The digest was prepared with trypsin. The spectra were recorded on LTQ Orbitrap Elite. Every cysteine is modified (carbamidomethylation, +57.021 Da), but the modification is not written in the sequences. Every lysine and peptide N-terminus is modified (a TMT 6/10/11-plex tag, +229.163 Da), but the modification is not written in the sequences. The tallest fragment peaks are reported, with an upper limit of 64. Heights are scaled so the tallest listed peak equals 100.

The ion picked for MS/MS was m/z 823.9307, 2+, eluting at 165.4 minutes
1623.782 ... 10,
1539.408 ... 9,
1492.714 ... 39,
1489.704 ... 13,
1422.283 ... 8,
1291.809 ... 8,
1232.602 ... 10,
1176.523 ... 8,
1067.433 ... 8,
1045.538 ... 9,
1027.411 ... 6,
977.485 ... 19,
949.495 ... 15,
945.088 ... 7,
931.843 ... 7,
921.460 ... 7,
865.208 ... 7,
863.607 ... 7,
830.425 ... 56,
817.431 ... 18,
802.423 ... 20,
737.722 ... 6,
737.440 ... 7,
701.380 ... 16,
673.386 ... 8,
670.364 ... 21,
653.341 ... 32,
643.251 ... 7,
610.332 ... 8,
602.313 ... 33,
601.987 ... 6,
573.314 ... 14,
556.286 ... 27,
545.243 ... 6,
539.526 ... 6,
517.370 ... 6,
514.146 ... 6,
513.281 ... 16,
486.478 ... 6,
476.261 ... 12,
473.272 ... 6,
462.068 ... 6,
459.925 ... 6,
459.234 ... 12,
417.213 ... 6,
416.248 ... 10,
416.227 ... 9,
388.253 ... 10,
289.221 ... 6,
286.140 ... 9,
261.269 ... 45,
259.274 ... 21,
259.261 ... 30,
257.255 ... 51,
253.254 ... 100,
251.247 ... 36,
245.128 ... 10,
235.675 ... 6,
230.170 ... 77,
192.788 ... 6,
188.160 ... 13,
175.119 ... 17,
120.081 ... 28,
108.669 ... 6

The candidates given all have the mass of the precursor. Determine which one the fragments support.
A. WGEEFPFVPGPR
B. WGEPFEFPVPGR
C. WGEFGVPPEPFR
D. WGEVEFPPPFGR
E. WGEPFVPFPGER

Result: D, WGEVEFPPPFGR. In terms of matched b and y ions, the counts are 5 for A, 5 for B, 5 for C, 12 for D and 5 for E.

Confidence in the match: very high, 99%
Annotation:
230.170 → intact tag
830.425 → b5
602.313 → b3
653.341 → y6-NH3
120.081 → imm F
556.286 → y5-NH3
670.364 → y6
802.423 → a5
977.485 → b6
817.431 → y7
175.119 → y1
701.380 → b4
949.495 → a6
573.314 → y5
459.234 → y4-NH3
476.261 → y4
388.253 → a1
416.248 → b1
286.140 → int GEV
1045.538 → y9
673.386 → a4
473.272 → b2